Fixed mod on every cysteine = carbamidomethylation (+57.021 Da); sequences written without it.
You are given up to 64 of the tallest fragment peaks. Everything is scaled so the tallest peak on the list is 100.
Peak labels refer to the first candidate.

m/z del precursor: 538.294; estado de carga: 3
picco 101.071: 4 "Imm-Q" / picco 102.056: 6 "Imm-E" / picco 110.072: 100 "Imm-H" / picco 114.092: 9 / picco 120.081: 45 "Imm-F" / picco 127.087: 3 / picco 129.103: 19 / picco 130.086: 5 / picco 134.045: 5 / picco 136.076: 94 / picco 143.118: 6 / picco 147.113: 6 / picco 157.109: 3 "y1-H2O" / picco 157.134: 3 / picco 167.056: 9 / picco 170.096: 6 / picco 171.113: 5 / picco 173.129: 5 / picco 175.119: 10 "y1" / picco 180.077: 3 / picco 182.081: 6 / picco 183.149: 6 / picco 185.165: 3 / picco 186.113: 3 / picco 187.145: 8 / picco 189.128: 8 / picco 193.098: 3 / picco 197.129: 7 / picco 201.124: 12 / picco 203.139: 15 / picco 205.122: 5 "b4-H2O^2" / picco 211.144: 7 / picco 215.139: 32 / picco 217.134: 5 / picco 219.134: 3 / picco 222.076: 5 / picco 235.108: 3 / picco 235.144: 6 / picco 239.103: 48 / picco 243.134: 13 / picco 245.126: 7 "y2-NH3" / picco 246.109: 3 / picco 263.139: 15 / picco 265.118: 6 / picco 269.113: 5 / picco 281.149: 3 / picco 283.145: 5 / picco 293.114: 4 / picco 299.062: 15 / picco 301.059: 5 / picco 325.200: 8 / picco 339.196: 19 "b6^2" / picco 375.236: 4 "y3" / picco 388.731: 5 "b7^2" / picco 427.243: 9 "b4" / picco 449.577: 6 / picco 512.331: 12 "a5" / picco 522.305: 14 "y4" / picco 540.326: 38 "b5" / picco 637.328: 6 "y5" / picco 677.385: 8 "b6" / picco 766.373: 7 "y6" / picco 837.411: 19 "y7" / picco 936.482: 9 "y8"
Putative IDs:
1. RQAALHVAEDFISR - very high, 99%
Bond coverage: 9 of 13
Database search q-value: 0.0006
Protein match: Macrophage-capping protein (CAPG, A0A3Q2H7R9)
Organism: Equus caballus
Order taken from the database: R1-A4, I12-S13

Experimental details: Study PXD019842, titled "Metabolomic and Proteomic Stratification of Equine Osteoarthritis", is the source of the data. organism=Equus caballus. Experimental condition: material: synovial fluid; extract: ProteoMiner depleted. enzyme=trypsin. Mass spectrometer used: Q Exactive.